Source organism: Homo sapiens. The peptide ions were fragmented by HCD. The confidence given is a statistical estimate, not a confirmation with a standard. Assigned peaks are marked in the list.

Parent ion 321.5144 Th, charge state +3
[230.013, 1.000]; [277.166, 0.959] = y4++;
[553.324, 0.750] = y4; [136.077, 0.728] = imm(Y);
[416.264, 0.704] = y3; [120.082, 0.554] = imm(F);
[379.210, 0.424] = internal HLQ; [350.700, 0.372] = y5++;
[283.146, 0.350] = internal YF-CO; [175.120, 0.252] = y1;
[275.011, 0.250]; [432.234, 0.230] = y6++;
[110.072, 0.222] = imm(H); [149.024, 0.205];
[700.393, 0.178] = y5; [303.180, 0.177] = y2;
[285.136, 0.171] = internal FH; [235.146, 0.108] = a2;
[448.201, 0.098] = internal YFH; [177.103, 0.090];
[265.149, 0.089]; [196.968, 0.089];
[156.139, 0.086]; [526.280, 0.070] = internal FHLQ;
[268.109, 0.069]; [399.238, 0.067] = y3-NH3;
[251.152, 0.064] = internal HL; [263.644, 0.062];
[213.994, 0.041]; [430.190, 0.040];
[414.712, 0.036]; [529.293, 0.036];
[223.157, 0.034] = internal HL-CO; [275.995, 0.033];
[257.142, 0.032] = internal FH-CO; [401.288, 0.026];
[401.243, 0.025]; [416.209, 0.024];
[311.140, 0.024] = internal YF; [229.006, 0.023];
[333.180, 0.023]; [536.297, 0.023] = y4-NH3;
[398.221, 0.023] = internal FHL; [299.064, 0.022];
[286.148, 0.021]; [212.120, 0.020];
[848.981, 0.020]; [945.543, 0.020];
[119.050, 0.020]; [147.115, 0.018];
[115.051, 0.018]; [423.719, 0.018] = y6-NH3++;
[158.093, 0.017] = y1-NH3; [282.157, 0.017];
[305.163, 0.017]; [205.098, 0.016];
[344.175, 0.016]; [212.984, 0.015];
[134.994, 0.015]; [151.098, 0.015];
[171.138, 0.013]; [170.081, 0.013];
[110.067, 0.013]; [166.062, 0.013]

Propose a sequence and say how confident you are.
VYFHLQR [firm]

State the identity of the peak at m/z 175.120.
Peak m/z 175.120 -> y1: the last residue (R), charge 1+.